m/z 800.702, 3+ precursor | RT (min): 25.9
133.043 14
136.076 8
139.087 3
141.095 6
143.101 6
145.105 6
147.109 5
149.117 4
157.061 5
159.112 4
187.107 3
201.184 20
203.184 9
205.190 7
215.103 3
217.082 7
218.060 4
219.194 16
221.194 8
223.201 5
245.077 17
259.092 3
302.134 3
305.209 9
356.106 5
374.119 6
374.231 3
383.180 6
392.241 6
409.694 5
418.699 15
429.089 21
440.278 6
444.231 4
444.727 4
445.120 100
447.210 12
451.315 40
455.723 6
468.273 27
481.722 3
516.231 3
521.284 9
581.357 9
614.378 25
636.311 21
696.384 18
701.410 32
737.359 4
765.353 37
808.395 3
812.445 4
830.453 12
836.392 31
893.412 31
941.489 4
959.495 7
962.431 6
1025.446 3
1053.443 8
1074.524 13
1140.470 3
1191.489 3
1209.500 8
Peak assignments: y1 at 451.315, b4 at 765.353, y3 at 701.410, b5 at 836.392, b6 at 893.412, y2 at 614.378, b3 at 636.311, internal ED at 245.077, C(cam) immonium at 133.043, y6 at 1074.524, y4 at 830.453, whole tag at 305.209, b2 at 521.284, b7 at 1053.443, Y immonium at 136.076, b9-H2O at 1209.500, y5 at 959.495, internal ES at 217.082, internal EDE at 374.119, b1 at 392.241, internal EDE-H2O at 356.106, internal SV-CO at 159.112, internal GC(cam) at 218.060, y4-H2O at 812.445, y5-H2O at 941.489, a4 at 737.359, internal SVD at 302.134, internal SV at 187.107, internal VD at 215.103, b8 at 1140.470, a7 at 1025.446, a5 at 808.395, internal EE at 259.092
Sequence: (itraq8)-SEDEAGC(cam)SSVDEESYK(itraq8) (confidence 0.99)
Molecular formula: C84[13C]14H154N24[15N]2O41S; Theoretical neutral mass: 2399.0896 Da; Intensity explained: 52%; Bonds covered: 14 of 15; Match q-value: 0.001; Neutral mass: 2399.084 Da

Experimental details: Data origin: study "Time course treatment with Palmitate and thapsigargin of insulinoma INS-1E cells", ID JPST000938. Sample origin: Rattus rattus. The sample: material: INS-1E insulinoma cells; strain: INS-1E. The proteins had been digested by trypsin. Data were collected with HCD fragmentation on LTQ Orbitrap Velos.